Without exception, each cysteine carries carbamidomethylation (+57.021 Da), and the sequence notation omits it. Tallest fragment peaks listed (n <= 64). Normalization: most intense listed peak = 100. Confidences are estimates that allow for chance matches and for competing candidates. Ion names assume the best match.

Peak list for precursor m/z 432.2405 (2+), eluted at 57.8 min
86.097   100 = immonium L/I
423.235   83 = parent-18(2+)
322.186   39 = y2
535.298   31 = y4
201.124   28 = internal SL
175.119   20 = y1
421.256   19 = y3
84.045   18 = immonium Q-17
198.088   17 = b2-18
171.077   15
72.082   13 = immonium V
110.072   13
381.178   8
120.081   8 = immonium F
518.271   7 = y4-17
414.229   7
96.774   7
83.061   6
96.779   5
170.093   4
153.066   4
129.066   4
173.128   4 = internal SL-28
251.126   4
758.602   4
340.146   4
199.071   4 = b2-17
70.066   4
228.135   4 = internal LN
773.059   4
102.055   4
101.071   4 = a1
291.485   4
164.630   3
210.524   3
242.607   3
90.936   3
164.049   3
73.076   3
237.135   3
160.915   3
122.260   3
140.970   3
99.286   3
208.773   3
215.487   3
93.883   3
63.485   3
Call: QSLNVFR
Chance of being right: 0.95
Precursor mass error: +0.4 ppm | Bonds covered: 4 of 6 | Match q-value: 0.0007 | Source protein: Tryptophan synthase beta chain (trpB, P07600) | Location: 145-151 | Organism: Bacillus subtilis | Precursor neutral mass: 862.466 Da

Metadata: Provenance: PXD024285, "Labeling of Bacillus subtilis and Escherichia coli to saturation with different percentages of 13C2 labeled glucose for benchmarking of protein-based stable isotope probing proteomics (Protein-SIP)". Species in the dataset: Escherichia coli and Bacillus subtilis subsp. subtilis 6051-HGW. Experimental condition: strain: ATCC 6051; material: cells; medium: Bacillus minimal medium with glucose; treatment: glucose-2-13C labeling; dose: 0% 13C2 glucose (natural abundance). The proteins had been digested by trypsin. Acquired on Q Exactive Plus with HCD.